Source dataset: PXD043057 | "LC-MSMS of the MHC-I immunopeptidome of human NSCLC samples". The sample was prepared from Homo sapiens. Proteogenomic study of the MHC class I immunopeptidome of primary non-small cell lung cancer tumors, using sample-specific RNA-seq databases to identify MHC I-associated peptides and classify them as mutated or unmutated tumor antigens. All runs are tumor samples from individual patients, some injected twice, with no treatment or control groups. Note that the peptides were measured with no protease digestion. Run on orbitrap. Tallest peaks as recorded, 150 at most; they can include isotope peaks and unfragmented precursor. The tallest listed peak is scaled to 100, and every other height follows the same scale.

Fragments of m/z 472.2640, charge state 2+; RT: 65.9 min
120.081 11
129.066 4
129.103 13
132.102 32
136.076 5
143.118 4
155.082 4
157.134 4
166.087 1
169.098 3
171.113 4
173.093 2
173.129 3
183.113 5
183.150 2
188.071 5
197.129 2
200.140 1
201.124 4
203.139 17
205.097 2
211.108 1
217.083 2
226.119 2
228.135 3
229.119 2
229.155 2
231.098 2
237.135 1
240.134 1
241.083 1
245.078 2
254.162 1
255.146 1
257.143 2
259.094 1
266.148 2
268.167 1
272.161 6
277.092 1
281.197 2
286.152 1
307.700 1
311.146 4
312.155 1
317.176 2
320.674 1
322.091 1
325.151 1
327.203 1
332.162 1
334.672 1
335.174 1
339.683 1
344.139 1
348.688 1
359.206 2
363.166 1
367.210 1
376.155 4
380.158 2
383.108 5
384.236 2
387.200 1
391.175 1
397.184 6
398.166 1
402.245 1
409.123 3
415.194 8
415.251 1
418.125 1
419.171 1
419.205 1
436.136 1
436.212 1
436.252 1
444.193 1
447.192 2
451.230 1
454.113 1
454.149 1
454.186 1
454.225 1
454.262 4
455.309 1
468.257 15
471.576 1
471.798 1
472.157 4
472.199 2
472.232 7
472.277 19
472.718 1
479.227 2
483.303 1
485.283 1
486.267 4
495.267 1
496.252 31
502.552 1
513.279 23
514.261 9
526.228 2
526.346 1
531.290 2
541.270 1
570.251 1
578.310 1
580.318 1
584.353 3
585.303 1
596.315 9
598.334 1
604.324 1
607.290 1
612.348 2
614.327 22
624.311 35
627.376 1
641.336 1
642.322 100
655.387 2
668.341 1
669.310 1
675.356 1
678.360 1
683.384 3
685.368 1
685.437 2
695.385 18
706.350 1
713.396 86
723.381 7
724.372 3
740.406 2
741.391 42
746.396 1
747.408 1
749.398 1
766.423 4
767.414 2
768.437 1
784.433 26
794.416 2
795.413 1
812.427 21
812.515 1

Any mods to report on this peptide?
None.

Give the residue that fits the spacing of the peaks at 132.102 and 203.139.
The match is alanine (A): gap 71.037, residue mass 71.037.

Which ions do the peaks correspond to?
132.102,y1
143.118,int VA-CO
171.113,int VA
200.140,int VQ-CO
203.139,y2
228.135,int VQ
231.098,a2
241.083,b2-H2O
259.094,b2
286.152,int ER
327.203,int VQV
384.236,int RVQ
387.200,a3
397.184,b3-H2O
398.166,b3-NH3
415.194,b3
483.303,int RVQV
486.267,a4
496.252,b4-H2O
513.279,int ERVQ
514.261,b4
614.327,a5
624.311,b5-H2O
642.322,b5
685.437,y6
713.396,a6
723.381,b6-H2O
741.391,b6
784.433,a7
794.416,b7-H2O
795.413,b7-H2O iso1
812.427,b7

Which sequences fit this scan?
EERVQVAL - 99%